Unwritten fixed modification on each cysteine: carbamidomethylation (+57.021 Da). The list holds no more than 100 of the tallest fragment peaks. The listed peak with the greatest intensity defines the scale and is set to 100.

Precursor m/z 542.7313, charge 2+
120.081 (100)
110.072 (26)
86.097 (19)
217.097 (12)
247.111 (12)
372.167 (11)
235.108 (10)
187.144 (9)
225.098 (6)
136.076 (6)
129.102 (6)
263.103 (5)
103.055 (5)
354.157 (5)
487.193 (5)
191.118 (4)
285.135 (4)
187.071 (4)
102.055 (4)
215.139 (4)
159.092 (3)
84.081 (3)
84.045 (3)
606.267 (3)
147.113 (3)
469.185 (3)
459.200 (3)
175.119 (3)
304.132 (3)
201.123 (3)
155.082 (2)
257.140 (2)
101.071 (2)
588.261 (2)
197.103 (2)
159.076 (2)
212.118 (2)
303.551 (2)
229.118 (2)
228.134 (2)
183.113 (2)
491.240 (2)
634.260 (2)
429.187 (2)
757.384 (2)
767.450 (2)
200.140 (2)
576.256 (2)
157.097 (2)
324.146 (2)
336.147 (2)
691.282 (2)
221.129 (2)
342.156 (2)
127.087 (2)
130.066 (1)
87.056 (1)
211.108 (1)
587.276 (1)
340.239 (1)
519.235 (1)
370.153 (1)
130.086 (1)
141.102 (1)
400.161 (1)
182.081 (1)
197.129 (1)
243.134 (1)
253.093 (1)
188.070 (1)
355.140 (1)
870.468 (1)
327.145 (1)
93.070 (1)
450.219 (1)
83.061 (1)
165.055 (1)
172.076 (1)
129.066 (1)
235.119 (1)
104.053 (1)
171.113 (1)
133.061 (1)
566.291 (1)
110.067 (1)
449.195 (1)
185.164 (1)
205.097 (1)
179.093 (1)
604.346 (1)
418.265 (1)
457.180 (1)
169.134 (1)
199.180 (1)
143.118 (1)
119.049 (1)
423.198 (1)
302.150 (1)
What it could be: {"FDFSHFGPM": 0.35}
Observed mass: 1083.448 Da
Peak labels: 247.111 -> y2, 304.132 -> y3, 588.261 -> y5, 263.103 -> b2, 634.260 -> b5, 459.200 -> b8-H2O(2+), 235.108 -> a2, 606.267 -> a5, 127.087 -> int. GP-CO, 155.082 -> int. GP, 197.103 -> int. SH-CO, 205.097 -> int. FG, 225.098 -> int. SH, 257.140 -> int. HF-CO, 285.135 -> int. HF, 302.150 -> int. FGP, 342.156 -> int. HFG, 354.157 -> int. FSH-H2O, 372.167 -> int. FSH, 429.187 -> int. SHFG, 487.193 -> int. DFSH, 519.235 -> int. FSHF, 104.053 -> immonium M, 110.072 -> immonium H, 120.081 -> immonium F

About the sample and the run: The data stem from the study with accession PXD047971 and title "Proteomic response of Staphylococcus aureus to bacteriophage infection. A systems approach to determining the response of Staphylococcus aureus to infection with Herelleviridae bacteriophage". The sample comes from Staphylococcus aureus. The study asks how a phage-resistant clinical Staphylococcus aureus strain of sequence type 239 responds to infection with a Herelleviridae phage. Exponential cultures were either infected with phage vB_SauM-515A1 at MOI 10 or left uninfected for 30 min, in three biological replicates, and analysed by proteomics alongside transcriptomics. Cells were lysed with lysostaphin and deoxycholate, reduced with TCEP, alkylated with chloroacetamide, precipitated with chloroform-methanol, digested with trypsin and desalted on C18. Analysis was by nanoLC reversed-phase C18 on a Q Exactive HF-X with nano-ESI. Conditions of this sample: strain: SA191REV (sequence type 239); material: cells; medium: LB. Digestion enzyme: trypsin.